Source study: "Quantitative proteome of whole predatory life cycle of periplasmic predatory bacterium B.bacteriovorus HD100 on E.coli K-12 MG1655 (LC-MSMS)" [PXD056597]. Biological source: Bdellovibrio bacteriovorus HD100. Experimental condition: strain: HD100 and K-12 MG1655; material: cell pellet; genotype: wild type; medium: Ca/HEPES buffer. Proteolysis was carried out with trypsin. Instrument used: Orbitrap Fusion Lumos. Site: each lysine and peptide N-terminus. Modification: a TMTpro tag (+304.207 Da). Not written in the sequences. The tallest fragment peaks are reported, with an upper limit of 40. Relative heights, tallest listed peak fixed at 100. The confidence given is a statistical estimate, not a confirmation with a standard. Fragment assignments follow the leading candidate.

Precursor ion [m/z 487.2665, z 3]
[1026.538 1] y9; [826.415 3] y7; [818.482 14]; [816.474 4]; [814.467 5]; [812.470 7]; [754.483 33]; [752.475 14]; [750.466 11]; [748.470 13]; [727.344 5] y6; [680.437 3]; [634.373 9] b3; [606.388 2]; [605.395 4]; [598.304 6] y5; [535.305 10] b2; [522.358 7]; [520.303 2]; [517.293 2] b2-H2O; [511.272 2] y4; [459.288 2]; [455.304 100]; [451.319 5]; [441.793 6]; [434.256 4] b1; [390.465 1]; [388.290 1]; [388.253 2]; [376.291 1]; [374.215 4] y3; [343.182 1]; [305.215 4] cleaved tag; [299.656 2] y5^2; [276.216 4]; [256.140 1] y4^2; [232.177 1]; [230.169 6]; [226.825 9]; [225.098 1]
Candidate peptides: {"ETVVESHAQR": "99%"}
PTMs: only the fixed ones
Calculated mass: 1458.7751 Da
Error: +1.7 ppm
Order not fixed by the main ion series: A8-R10